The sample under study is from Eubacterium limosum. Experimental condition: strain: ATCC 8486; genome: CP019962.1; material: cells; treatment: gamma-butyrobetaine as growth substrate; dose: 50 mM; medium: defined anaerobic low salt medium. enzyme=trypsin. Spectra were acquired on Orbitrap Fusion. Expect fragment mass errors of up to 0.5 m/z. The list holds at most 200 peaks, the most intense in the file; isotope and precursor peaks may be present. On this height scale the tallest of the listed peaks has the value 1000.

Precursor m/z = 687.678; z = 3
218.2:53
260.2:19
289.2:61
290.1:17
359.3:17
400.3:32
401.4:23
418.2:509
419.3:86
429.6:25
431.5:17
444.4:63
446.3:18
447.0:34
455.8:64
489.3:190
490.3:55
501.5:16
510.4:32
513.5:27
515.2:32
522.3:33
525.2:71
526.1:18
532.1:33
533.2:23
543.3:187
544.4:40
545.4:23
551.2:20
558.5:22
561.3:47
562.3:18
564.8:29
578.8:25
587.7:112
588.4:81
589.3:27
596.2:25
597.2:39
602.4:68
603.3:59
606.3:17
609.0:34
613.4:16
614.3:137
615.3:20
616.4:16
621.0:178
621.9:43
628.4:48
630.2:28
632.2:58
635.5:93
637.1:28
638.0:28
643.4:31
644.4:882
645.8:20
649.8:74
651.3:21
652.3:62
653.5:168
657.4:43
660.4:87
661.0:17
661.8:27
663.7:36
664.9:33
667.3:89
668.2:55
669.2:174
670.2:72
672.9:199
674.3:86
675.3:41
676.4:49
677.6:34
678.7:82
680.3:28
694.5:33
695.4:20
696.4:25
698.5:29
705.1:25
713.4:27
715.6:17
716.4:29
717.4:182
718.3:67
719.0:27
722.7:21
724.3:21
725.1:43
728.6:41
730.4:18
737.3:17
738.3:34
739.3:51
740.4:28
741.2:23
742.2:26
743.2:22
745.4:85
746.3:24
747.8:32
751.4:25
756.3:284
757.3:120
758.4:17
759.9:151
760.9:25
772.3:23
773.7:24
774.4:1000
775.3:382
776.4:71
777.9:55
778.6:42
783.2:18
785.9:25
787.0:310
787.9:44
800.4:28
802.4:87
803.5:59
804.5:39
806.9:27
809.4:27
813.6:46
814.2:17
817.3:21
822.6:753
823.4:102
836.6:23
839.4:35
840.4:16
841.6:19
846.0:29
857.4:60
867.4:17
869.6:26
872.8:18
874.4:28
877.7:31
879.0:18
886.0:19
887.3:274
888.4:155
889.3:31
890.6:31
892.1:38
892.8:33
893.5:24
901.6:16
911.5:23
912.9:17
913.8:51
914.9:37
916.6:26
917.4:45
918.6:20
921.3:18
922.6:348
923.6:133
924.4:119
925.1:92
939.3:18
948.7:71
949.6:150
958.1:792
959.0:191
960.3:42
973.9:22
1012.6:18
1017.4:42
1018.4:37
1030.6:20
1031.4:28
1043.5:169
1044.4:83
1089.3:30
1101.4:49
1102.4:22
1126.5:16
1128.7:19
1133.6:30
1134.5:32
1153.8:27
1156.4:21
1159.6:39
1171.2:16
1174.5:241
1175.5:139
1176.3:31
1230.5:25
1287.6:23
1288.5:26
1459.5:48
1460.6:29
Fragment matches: y2 at 218.2, y3 at 289.2, y4 at 418.2, y5 at 489.3, y6 at 602.4, y7 at 717.4, y8 at 774.4, y11 at 1133.6, y13²⁺ at 653.5, y16²⁺ at 759.9, b5 at 543.3, b6 at 614.3, b8 at 756.3, b9 at 857.4, b11 at 1043.5, b12 at 1174.5, b12²⁺ at 587.7, b13²⁺ at 644.4, b14²⁺ at 672.9, b16²⁺ at 787.0, b17²⁺ at 822.6, b19²⁺ at 922.6, b20²⁺ at 958.1, b7-H2O at 667.3, b9-H2O at 839.4, b13-H2O²⁺ at 635.5, y9 or b18²⁺ at 887.3, y4+i at 419.3, y5+i at 490.3, b5+i at 544.4, b6+i at 615.3, y7+i at 718.3, y8+i at 775.3, b9-H2O+i at 840.4, b11+i at 1044.4, b12+i at 1175.5
Best hit: TLNDVAAATADMLGDLAEAAK - near certain
PTMs: none
Share of listed intensity explained: 56%
Backbone bonds with an ion: 15 of 20
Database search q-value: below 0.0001
Precursor neutral mass: 2060.012 Da
Order not shown by the fragments: T1-V5